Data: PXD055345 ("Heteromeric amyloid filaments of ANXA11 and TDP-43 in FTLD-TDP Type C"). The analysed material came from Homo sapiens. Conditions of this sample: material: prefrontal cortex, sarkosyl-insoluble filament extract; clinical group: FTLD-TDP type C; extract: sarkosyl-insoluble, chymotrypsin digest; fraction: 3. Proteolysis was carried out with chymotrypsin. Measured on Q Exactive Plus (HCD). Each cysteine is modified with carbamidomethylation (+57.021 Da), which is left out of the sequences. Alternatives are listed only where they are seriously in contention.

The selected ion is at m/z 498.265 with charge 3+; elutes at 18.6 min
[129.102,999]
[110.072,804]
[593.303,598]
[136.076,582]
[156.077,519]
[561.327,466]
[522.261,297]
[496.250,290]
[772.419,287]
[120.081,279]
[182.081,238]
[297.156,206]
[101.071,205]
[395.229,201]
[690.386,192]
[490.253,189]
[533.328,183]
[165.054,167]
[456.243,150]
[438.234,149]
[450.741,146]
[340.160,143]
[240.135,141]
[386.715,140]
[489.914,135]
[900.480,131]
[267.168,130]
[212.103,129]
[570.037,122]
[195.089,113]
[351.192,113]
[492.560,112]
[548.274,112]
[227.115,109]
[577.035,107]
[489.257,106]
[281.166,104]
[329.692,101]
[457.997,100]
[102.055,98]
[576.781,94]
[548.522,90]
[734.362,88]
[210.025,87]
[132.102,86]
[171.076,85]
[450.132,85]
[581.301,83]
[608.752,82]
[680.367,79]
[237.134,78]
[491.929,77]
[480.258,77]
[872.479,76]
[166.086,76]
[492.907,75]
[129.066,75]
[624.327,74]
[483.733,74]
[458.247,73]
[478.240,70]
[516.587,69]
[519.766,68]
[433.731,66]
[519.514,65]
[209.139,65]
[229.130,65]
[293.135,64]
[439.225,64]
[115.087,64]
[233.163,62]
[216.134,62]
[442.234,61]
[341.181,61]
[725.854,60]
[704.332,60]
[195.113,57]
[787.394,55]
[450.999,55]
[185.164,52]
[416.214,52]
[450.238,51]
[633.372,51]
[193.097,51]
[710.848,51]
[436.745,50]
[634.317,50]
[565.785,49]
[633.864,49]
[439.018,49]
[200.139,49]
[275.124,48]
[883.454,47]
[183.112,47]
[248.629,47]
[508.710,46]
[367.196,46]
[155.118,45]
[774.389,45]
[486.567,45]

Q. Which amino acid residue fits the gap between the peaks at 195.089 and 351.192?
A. The two peaks differ by 156.103; this matches arginine (R), residue mass 156.101.

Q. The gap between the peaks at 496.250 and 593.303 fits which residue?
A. The two peaks differ by 97.053; this matches proline (P), residue mass 97.053.

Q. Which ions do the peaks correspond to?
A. imm Q 101.071 | imm H 110.072 | y1 156.077 | b2 195.089 | y2 227.115 | y5^2+ 248.629 | b5^2+ 281.166 | y6^2+ 297.156 | b6^2+ 329.692 | PNQ internal 340.160 | PTAA internal 341.181 | b3 351.192 | PPTA internal 367.196 | b7^2+ 386.715 | PPTAA internal 438.234 | b8-NH3^2+ 442.234 | b8^2+ 450.741 | y5-H2O 478.240 | y5 496.250 | a5 533.328 | b5 561.327 | y6 593.303 | y7-NH3 704.332 | b7 772.419 | a8 872.479 | b8-NH3 883.454 | b8 900.480

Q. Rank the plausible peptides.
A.
1) GHRPIPNQPPTAAH: confident, 99%

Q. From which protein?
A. ATP-citrate synthase (ACLY, P53396), residues 420 to 433.